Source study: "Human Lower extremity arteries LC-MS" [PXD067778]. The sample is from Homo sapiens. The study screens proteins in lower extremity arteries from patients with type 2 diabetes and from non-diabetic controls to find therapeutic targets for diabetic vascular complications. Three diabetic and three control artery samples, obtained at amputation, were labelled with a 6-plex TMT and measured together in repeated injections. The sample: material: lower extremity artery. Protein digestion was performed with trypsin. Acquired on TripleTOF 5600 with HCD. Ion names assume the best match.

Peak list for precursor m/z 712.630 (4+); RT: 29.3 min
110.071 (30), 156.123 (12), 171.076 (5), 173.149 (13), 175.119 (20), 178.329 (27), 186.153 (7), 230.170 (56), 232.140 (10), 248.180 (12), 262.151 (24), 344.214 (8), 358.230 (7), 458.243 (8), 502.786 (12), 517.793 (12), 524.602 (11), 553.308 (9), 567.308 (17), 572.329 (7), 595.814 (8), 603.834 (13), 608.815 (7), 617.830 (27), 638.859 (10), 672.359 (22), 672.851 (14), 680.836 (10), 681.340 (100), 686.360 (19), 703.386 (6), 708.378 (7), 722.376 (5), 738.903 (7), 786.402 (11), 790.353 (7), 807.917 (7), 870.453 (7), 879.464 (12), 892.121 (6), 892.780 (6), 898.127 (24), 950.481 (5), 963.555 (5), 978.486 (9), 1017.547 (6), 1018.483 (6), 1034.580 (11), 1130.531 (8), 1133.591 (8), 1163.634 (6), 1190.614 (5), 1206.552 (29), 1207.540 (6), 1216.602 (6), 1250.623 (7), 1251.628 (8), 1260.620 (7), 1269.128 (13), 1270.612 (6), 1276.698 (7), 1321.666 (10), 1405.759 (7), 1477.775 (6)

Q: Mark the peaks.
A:
- 175.119: y1
- 262.151: y2
- 963.555: y6
- 1034.580: y7
- 517.793: y7++
- 1163.634: y8
- 1276.698: y9
- 638.859: y9++
- 1405.759: y10
- 703.386: y10++
- 738.903: y11++
- 358.230: b1
- 502.786: b4++
- 1133.591: b5
- 567.308: b5++
- 617.830: b6++
- 686.360: b7++
- 786.402: b9++
- 524.602: b9+++
- 1017.547: y7-NH3
- 978.486: y15-NH3++
- 608.815: b6-H2O++
- 708.378: precursor-NH3++++
- 110.071: imm H
- 230.170: intact tag

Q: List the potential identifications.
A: (tmt)-QK(tmt)C(cam)EETHAELEASQK(tmt)ESR
Assignment confidence: high
Competing matches: -

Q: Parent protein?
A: Myosin-1 (MYH1, P12882), residues 1462 to 1479.

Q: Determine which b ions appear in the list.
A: b1, b4, b5, b6, b7 and b9.

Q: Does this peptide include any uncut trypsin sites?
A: It contains 2, located after K2 and K15.

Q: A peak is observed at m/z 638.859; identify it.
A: The signal at m/z 638.859 corresponds to y9++, namely the last 9 residues (LEASQKESR), charge 2+.